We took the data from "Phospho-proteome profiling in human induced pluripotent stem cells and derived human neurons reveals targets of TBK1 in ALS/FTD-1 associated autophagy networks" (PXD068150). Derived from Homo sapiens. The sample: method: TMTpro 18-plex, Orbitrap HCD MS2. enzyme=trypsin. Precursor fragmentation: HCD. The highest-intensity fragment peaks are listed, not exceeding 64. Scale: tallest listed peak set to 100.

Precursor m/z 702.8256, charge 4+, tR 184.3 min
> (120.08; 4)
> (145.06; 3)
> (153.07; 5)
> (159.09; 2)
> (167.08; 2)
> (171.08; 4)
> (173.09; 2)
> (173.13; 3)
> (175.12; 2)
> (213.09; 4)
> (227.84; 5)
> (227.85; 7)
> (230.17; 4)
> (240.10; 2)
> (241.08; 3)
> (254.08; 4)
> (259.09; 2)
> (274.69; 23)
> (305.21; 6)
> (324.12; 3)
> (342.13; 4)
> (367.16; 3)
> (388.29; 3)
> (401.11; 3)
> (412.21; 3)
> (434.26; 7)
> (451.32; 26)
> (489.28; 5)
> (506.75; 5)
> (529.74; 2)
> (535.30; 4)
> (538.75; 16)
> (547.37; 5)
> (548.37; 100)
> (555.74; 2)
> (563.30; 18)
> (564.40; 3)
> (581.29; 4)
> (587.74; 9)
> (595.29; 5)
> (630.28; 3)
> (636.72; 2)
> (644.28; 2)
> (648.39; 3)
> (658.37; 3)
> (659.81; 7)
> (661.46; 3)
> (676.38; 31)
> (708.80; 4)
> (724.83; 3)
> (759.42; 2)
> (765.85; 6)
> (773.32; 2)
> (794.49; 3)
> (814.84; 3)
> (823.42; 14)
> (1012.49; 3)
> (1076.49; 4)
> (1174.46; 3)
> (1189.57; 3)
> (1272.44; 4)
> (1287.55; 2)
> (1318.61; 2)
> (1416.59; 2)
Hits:
- (tmtpro)-EELM(ox)S(ph)S(ph)DLEETAGSTSIPK(tmtpro) (confident, 99%)
Modified residues: a TMTpro tag on the N-terminus, oxidation on M4, phosphorylation on S5, phosphorylation on S6 and a TMTpro tag on K19; Formula: C99[13C]14H190N22[15N]4O49P2S; Share of listed intensity explained: 61%; Backbone bonds with an ion: 8 of 18; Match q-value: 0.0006; Protein match: Nucleolar protein 56 (NOP56, O00567); Residues: 515-533; Measured neutral mass: 2807.273 Da
Assignments:
> (120.08; 4) unknown
> (145.06; 3) GS internal
> (153.07; 5) unknown
> (159.09; 2) unknown
> (167.08; 2) unknown
> (171.08; 4) unknown
> (173.09; 2) TA internal
> (173.13; 3) unknown
> (175.12; 2) unknown
> (213.09; 4) unknown
> (227.84; 5) unknown
> (227.85; 7) unknown
> (230.17; 4) unknown
> (240.10; 2) unknown
> (241.08; 3) EE-H2O internal
> (254.08; 4) unknown
> (259.09; 2) EE internal
> (274.69; 23) y2²⁺
> (305.21; 6) whole tag
> (324.12; 3) unknown
> (342.13; 4) unknown
> (367.16; 3) unknown
> (388.29; 3) unknown
> (401.11; 3) unknown
> (412.21; 3) unknown
> (434.26; 7) b1
> (451.32; 26) y1
> (489.28; 5) unknown
> (506.75; 5) unknown
> (529.74; 2) unknown
> (535.30; 4) a2
> (538.75; 16) unknown
> (547.37; 5) unknown
> (548.37; 100) y2
> (555.74; 2) unknown
> (563.30; 18) b2
> (564.40; 3) unknown
> (581.29; 4) unknown
> (587.74; 9) unknown
> (595.29; 5) unknown
> (630.28; 3) unknown
> (636.72; 2) unknown
> (644.28; 2) unknown
> (648.39; 3) a3
> (658.37; 3) b3-H2O
> (659.81; 7) unknown
> (661.46; 3) y3
> (676.38; 31) b3
> (708.80; 4) unknown
> (724.83; 3) unknown
> (759.42; 2) b4-CH4SO
> (765.85; 6) unknown
> (773.32; 2) unknown
> (794.49; 3) unknown
> (814.84; 3) unknown
> (823.42; 14) b4
> (1012.49; 3) unknown
> (1076.49; 4) unknown
> (1174.46; 3) b7-H3PO4
> (1189.57; 3) unknown
> (1272.44; 4) b7
> (1287.55; 2) b8-H3PO4
> (1318.61; 2) unknown
> (1416.59; 2) b9-H3PO4